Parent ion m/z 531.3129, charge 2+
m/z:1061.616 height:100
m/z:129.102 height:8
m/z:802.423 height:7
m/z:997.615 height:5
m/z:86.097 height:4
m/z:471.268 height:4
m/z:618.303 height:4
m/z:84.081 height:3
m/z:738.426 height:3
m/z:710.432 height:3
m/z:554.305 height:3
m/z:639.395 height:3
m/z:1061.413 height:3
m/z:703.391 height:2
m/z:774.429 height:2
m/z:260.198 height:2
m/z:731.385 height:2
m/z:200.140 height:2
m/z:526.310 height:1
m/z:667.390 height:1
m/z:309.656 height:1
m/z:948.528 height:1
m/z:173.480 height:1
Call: RISNM(ox)IAKL, 99%
Modifications: oxidation on M5
Theoretical neutral mass: 1060.6063 Da
Error: +4.7 ppm
Share of listed intensity explained: 84%
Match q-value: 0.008
Protein: Checkpoint protein HUS1 (HUS1, O60921)
Position in protein: 18-26
Precursor neutral mass: 1060.611 Da
Order not fixed by the main ion series: R1-N4, K8-L9
Peak assignments:
m/z:1061.616 height:100 id:p+
m/z:129.102 height:8 id:unknown
m/z:802.423 height:7 id:b7+
m/z:997.615 height:5 id:unknown
m/z:86.097 height:4 id:immonium L/I
m/z:471.268 height:4 id:b4+
m/z:618.303 height:4 id:b5+
m/z:84.081 height:3 id:immonium K-NH3
m/z:738.426 height:3 id:b7-CH4SO+
m/z:710.432 height:3 id:unknown
m/z:554.305 height:3 id:b5-CH4SO+
m/z:639.395 height:3 id:unknown
m/z:1061.413 height:3 id:unknown
m/z:703.391 height:2 id:a6+
m/z:774.429 height:2 id:y7-H2O+
m/z:260.198 height:2 id:y2+
m/z:731.385 height:2 id:b6+
m/z:200.140 height:2 id:unknown
m/z:526.310 height:1 id:unknown
m/z:667.390 height:1 id:b6-CH4SO+
m/z:309.656 height:1 id:b5++
m/z:948.528 height:1 id:unknown
m/z:173.480 height:1 id:unknown

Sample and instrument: The material is from Homo sapiens. Recorded for this sample: run type: fraction series; strain: SK-N-MC expressing HLA-A*02:01; material: cells; health: Ewing sarcoma; treatment: untreated; extract: HLA class I peptides (bb7.2 immunoprecipitation); fraction: 3. The samples were not digested with a protease. Instrument: Orbitrap Fusion.